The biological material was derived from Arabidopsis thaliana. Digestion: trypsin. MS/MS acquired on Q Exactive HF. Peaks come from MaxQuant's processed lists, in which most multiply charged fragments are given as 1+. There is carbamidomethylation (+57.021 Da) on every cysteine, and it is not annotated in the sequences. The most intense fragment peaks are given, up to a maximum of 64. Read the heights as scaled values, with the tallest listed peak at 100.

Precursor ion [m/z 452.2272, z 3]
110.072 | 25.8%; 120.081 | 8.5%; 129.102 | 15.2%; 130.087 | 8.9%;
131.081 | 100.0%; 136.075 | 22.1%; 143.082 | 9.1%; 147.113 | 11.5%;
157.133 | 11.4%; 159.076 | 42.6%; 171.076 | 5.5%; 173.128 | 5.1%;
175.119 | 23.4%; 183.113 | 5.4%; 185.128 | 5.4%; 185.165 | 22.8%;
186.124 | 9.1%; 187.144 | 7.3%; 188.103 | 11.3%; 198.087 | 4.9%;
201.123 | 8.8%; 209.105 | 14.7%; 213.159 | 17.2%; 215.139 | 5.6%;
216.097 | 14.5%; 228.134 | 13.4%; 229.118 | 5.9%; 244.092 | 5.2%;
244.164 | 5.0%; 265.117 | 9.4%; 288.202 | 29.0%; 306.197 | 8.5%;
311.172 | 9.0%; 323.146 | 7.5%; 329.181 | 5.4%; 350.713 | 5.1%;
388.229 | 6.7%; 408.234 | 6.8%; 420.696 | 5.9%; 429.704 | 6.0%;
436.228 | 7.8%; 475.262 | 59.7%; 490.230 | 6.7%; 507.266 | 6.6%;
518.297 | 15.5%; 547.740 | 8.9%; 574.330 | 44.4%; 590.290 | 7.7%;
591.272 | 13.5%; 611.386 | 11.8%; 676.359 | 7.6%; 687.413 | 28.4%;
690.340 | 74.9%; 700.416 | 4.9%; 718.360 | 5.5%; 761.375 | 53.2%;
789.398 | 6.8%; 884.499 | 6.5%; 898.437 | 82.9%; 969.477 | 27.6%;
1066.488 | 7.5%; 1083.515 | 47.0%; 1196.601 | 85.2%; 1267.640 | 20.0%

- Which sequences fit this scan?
  SALNAHAGDTELR
Certainty: near certain

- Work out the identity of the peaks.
  110.072 immonium H; 131.081 a2; 157.133 internal AL-CO; 159.076 b2; 175.119 y1; 185.128 internal AL; 209.105 internal AH; 228.134 internal LN; 244.092 internal AGD; 244.164 a3; 288.202 y2; 323.146 internal NAH; 436.228 internal LNAH; 518.297 y4; 590.290 y11-NH3²⁺; 690.340 y6; 761.375 y7; 898.437 y8; 969.477 y9; 1066.488 y10-NH3; 1083.515 y10; 1196.601 y11; 1267.640 y12

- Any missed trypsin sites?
  No site was missed.